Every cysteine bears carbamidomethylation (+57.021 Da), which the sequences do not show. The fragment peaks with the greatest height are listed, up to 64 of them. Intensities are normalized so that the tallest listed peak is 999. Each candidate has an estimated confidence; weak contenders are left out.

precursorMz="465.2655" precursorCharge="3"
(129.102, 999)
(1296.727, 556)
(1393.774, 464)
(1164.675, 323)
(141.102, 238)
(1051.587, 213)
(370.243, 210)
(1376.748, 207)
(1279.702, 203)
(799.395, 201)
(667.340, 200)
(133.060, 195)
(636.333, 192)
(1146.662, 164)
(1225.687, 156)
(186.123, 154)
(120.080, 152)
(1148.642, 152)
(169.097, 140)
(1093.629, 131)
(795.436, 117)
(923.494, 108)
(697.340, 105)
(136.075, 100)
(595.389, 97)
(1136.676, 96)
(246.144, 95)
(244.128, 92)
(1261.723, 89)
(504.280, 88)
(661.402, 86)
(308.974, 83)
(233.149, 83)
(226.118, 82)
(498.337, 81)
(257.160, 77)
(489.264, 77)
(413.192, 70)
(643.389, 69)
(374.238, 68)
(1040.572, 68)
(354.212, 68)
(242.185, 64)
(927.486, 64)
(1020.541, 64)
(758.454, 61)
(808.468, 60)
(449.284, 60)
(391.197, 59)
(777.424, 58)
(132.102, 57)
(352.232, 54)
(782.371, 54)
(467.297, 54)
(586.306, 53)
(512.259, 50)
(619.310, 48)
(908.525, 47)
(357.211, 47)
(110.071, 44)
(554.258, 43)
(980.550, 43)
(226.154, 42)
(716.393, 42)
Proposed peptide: PAGKLKYFDKLN (confidence 0.99)
Mods: none | Theoretical neutral mass: 1392.7765 Da | Mass error: -1.3 ppm | Matched intensity: 56% | Bonds covered: 11 of 11 | From protein: Peroxiredoxin-4 (PRDX4, Q13162) | Measured neutral mass: 1392.775 Da
Ions assigned:
120.080: F immonium
133.060: y1
136.075: Y immonium
141.102: a2
169.097: b2
186.123: GK internal
226.118: b3
242.185: KL internal
244.128: DK internal
246.144: y2
257.160: AGK internal
354.212: b4
357.211: y3-17
370.243: AGKL internal
374.238: y3
391.197: y6-18^2
449.284: b5-18
467.297: b5
489.264: y4
504.280: FDKL internal
554.258: KYFD internal
595.389: b6
619.310: y5-17
636.333: y5
758.454: b7
782.371: y6-17
799.395: y6
927.486: y7
1020.541: b9
1040.572: y8
1148.642: b10
1225.687: y10
1261.723: b11
1279.702: y11-17
1296.727: y11
1393.774: p

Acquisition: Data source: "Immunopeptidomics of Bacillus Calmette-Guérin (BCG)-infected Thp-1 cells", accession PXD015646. The workflow contained no protease digestion step. The measurements were made on Orbitrap Fusion Lumos.